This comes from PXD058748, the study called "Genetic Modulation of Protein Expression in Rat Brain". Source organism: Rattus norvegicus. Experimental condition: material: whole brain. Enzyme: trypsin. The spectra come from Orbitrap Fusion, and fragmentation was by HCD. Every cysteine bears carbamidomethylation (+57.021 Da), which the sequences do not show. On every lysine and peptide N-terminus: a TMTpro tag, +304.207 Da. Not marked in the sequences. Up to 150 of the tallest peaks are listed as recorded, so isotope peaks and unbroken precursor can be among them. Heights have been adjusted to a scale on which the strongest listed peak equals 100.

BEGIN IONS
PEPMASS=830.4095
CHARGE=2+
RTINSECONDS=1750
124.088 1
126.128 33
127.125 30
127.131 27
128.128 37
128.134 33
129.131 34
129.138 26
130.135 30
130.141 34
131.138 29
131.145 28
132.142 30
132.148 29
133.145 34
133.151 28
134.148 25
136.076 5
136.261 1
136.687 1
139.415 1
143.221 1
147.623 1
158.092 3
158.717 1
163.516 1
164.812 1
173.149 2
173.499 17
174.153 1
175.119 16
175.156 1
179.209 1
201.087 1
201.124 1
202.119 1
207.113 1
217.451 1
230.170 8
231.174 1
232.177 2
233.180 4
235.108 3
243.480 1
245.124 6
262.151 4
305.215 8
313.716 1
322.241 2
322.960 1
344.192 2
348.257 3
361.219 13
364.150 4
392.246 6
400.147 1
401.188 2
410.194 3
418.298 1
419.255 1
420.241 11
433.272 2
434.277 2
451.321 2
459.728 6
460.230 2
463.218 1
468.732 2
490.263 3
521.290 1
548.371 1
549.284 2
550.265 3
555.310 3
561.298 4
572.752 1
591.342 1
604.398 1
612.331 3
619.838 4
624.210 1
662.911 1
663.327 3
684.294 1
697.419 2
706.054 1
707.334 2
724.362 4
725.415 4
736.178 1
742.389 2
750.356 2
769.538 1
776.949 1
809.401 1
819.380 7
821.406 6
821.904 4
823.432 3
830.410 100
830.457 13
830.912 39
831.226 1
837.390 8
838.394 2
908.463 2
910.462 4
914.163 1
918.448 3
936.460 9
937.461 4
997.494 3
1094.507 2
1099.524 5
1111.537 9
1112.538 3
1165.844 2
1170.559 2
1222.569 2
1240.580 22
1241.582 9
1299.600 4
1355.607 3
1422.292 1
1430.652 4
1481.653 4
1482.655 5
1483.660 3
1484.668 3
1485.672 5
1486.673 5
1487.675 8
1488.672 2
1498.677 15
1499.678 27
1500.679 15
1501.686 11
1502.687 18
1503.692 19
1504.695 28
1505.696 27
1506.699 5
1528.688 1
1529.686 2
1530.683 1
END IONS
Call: DENSSVYAEVSR (very high)
PTMs: only the fixed ones | Molecular formula: C63[13C]7H111N17[15N]2O27 | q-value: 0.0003 | From protein: Tubulin--tyrosine ligase (Ttl, G3V8C8) | Protein positions: 8-19 | Species: Rattus norvegicus | Neutral mass: 1658.804 Da
Peak annotations: 830.410 = parent++, 830.912 = parent++ isotope, 128.128 = reporter ion, 130.141 = reporter ion, 129.131 = reporter ion, 133.145 = reporter ion, 126.128 = reporter ion, 128.134 = reporter ion, 132.142 = reporter ion, 127.125 = reporter ion, 130.135 = reporter ion, 131.138 = reporter ion, 132.148 = reporter ion, 133.151 = reporter ion, 131.145 = reporter ion, 127.131 = reporter ion, 129.138 = reporter ion, 134.148 = reporter ion, 1240.580 = y11, 175.119 = y1, 361.219 = y3, 420.241 = b1, 936.460 = b6, 1111.537 = y10, 1241.582 = y11 isotope, 837.390 = b5, 305.215 = whole tag, 819.380 = b5-H2O, 392.246 = a1, 245.124 = y2-NH3, 821.406 = parent-H2O++, 136.076 = imm(Y), 1099.524 = b7, 821.904 = parent-H2O++ isotope, 364.150 = YAE internal, 937.461 = b6 isotope, 1299.600 = b9, 262.151 = y2, 910.462 = y8, 724.362 = y6, 561.298 = y5, 918.448 = b6-H2O, 158.092 = y1-NH3, 823.432 = y7, 997.494 = y9, 663.327 = b3, 490.263 = y4, 1112.538 = y10 isotope, 1222.569 = y11-H2O, 549.284 = b2, 344.192 = y3-NH3, 908.463 = a6, 1094.507 = y10-NH3, 750.356 = b4, 1170.559 = b8, 707.334 = y6-NH3, 838.394 = b5 isotope, 463.218 = VYAE internal, 521.290 = a2, 809.401 = a5